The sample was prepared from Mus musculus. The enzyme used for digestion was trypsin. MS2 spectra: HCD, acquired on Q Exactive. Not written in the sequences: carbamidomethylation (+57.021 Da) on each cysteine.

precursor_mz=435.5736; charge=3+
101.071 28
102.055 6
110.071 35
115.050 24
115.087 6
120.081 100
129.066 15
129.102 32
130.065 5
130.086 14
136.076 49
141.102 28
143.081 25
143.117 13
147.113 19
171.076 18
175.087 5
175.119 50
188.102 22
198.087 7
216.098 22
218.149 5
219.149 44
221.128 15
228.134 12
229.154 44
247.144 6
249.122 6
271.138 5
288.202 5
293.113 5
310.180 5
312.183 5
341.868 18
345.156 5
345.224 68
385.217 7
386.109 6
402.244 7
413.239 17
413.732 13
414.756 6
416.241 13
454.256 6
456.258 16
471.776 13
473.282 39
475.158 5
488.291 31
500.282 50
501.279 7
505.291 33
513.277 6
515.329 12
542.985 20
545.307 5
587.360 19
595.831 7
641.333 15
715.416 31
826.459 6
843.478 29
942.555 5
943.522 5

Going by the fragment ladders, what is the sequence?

For precursor m/z 435.5736 and charge 3+: neutral mass 1303.699 Da.

y ladder from the C-terminus, baseline water + proton = 19.018:
y1 175.119: +156.101 = R
y2 288.202: +113.083 = L/I
y3 345.224: +57.022 = G
y4 473.282: +128.058 = Q
y? 715.416: +242.134 = a gap that fits E + L/I, or K + N (order open)
y? 843.478: +128.062 = Q
y? 942.555: +99.077 = V
Last y ion to MH+: 362.15 = residues left unassigned

That gives (362.15 Da)VQ(242.134 Da)QGLR; these steps do not settle the rest. Read L as L or I.

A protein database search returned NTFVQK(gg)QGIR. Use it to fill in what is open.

NTF accounts for the 362.15 gap (calc. 362.159).
K(gg) accounts for the 242.134 gap (calc. 242.138).
Its calculated mass is 1303.700 Da, and the precursor gives 1303.699.

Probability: 0.99
Peak assignments: Imm-Q = 101.071, Imm-F = 120.081, y1 = 175.119, a2 = 188.102, b2-H2O = 198.087, b2 = 216.098, y2 = 288.202, b3-H2O = 345.156, y3 = 345.224, y6-NH3²⁺ = 413.732, y4-NH3 = 456.258, y7²⁺ = 471.776, y4 = 473.282, y8²⁺ = 545.307, y9²⁺ = 595.831, y5 = 715.416, y6-NH3 = 826.459, y6 = 843.478, y7 = 942.555